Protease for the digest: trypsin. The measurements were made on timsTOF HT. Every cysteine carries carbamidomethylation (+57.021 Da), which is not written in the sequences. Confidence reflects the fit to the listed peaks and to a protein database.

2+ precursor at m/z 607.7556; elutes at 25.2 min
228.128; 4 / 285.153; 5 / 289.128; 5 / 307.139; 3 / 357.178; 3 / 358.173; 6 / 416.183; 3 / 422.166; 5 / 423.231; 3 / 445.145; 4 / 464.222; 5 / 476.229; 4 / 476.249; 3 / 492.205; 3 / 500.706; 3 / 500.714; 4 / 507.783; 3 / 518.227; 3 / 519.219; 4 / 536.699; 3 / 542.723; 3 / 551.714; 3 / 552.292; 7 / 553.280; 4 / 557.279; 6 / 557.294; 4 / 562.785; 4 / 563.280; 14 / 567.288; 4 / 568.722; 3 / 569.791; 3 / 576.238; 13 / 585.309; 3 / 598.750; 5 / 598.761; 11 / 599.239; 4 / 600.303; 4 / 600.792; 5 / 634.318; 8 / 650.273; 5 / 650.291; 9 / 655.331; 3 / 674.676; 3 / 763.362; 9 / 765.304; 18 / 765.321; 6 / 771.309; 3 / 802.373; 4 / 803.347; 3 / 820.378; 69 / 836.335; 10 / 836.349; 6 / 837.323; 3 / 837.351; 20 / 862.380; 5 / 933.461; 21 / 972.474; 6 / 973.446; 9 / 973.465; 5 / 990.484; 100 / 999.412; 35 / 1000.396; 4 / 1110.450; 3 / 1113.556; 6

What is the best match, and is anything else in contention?
NTYADDLDCK
Reliability: almost certain

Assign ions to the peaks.
  289.128 y2-H2O
  307.139 y2
  422.166 y3
  518.227 y4-NH3
  598.750 p-H2O^2+
  599.239 p-NH3^2+
  650.273 y5
  765.304 y6
  836.349 y7
  999.412 y8

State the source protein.
7,8-dihydro-6-hydroxymethylpterin dimethyltransferase (NEF87_003027, A0ABY6HT98), residues 64 to 73.

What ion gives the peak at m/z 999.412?
Peak m/z 999.412 -> y8: the last 8 residues (YADDLDCK), charge 1+.

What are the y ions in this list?
y2, y3, y5, y6, y7 and y8.